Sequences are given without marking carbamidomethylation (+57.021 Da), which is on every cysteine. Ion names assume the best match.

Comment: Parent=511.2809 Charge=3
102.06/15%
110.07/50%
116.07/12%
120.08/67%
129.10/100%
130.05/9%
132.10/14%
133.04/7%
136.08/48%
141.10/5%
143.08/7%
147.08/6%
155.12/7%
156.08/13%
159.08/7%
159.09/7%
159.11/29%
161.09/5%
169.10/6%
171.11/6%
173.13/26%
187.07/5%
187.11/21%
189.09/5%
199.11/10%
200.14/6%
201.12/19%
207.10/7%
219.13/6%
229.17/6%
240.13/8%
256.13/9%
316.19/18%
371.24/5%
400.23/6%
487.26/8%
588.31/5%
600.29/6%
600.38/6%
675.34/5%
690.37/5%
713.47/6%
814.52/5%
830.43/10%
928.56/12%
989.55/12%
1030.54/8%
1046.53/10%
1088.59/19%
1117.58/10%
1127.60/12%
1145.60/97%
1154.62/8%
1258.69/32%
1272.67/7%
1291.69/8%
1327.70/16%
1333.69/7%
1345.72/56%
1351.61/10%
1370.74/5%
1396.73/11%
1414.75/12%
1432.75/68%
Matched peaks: y2 +TV 219.13; y3 +P 316.19; y5 +RK 600.38; y6 +L 713.47; y7 +T 814.52; y8 +N 928.56; y9 +C 1088.59; y10 +G 1145.60; y11 +L 1258.69; y12 +S 1345.72; y13 +S 1432.75; b2 +VS 187.11; b13 1414.75; y2-H2O 201.12; y10-H2O 1127.60; y12-H2O 1327.70; b2-H2O 169.10; b3-H2O 256.13; b13-H2O 1396.73; a2 159.11; internal-LG 171.11; internal-PT 199.11; internal-TLR 371.24; immonium C(cam) 133.04
Best match: VSSLGCNTLRKPTV
Match probability: 0.99
Calculated mass: 1530.8188 Da
Precursor mass error: +1.3 ppm
Backbone bonds with an ion: 12 of 13
Protein match: Chymotrypsin-like elastase family member 3B (Cela3b, Q9CQ52)
Protein's organism: Mus musculus
Measured neutral mass: 1530.821 Da
Stretches of unproven order: R10-K11

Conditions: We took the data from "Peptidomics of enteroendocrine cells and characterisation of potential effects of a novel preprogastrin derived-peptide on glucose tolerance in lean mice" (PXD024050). The sample was taken from Mus musculus. Which protease was used? None; the peptides were measured undigested. Instrument = Q Exactive.